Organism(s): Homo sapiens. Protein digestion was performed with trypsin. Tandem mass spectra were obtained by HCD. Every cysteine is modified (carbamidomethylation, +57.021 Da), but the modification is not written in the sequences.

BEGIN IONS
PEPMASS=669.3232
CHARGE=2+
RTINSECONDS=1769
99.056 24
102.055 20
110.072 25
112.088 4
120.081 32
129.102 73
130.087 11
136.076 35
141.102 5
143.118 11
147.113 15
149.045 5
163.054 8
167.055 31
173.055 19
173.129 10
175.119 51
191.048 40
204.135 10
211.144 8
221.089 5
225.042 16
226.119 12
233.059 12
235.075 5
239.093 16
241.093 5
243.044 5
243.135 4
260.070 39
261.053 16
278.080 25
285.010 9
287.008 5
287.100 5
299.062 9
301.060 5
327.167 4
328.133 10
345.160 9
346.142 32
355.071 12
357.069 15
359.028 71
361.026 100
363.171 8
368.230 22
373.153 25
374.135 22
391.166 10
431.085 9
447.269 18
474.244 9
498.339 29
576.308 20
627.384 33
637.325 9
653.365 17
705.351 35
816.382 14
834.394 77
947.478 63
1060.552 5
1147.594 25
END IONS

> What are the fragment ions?
y7 at 834.394; y8 at 947.478; y1 at 175.119; b1 at 191.048; b2-H2O at 260.070; y6 at 705.351; b2 at 278.080; b3-H2O at 373.153; y10 at 1147.594; y5 at 576.308; E immonium at 102.055; y4 at 447.269; y7-H2O at 816.382; b3 at 391.166; y8++ at 474.244; precursor-CH4SO++ at 637.325; a1 at 163.054; a3 at 363.171; y9 at 1060.552; b3-CH4SO at 327.167; R-NH3 immonium at 112.088

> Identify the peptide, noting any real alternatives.
1) (carb)-M(ox)SLIEEEGSKR [0.99]

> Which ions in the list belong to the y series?
y1, y4, y5, y6, y7, y8, y9 and y10.

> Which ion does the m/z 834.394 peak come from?
Ion: y7. m/z: 834.394. Corresponds to the last 7 residues (EEEGSKR), charge 1+.

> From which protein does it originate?
Glycogen phosphorylase, liver form (PYGL, P06737), residues 429 to 439.

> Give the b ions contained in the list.
b1, b2 and b3.